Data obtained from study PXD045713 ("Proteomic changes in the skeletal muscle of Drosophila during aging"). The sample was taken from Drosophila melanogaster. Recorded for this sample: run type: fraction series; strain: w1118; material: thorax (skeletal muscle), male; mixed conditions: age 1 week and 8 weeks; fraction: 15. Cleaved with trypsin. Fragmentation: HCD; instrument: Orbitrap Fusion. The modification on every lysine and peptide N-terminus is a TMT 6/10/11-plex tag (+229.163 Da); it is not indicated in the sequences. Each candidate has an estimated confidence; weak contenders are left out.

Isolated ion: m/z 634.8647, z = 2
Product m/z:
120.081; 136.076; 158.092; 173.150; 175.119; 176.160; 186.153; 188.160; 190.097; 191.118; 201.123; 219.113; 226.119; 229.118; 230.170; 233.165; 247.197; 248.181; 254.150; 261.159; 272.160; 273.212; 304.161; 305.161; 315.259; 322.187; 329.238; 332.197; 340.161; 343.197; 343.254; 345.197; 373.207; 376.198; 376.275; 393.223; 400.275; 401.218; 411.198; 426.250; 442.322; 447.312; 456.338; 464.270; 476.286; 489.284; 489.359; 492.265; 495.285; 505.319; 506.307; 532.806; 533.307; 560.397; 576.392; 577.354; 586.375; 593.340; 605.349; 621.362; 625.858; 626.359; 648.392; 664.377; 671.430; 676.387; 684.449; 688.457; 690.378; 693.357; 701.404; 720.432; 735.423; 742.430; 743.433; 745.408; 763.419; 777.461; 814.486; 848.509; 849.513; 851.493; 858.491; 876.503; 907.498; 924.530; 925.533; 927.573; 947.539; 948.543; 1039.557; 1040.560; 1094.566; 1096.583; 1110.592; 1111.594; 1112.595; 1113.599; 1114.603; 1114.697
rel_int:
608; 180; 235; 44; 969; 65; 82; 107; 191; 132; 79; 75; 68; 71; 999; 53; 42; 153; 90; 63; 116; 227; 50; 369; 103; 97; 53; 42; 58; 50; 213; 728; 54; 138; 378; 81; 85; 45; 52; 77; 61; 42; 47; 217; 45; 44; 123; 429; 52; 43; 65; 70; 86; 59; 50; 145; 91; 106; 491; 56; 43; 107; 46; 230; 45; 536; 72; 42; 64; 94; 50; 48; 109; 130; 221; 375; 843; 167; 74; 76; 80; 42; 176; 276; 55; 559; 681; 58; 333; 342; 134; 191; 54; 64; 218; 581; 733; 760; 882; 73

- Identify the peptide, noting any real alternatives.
  1) DFLASLAFR [0.99]

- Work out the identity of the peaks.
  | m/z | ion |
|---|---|
| 120.081 | immonium F |
| 158.092 | y(1)-NH3+ |
| 175.119 | y(1)+ |
| 191.118 | int AF-CO |
| 201.123 | int SL |
| 219.113 | int AF |
| 230.170 | intact tag |
| 233.165 | int FL-CO |
| 254.150 | int LAS-H2O |
| 261.159 | int FL |
| 272.160 | int LAS |
| 305.161 | y(2)-NH3+ |
| 322.187 | y(2)+ |
| 332.197 | int FLA |
| 343.197 | int ASLA |
| 345.197 | b(1)+ |
| 376.198 | y(3)-NH3+ |
| 393.223 | y(3)+ |
| 464.270 | a(2)+ |
| 489.284 | y(4)-NH3+ |
| 492.265 | b(2)+ |
| 506.307 | y(4)+ |
| 577.354 | a(3)+ |
| 593.340 | y(5)+ |
| 605.349 | b(3)+ |
| 625.858 | p-H2O++ |
| 648.392 | a(4)+ |
| 664.377 | y(6)+ |
| 676.387 | b(4)+ |
| 735.423 | a(5)+ |
| 745.408 | b(5)-H2O+ |
| 763.419 | b(5)+ |
| 777.461 | y(7)+ |
| 848.509 | a(6)+ |
| 849.513 | a(6)+ 13C |
| 858.491 | b(6)-H2O+ |
| 876.503 | b(6)+ |
| 907.498 | y(8)-NH3+ |
| 924.530 | y(8)+ |
| 947.539 | b(7)+ |
| 948.543 | b(7)+ 13C |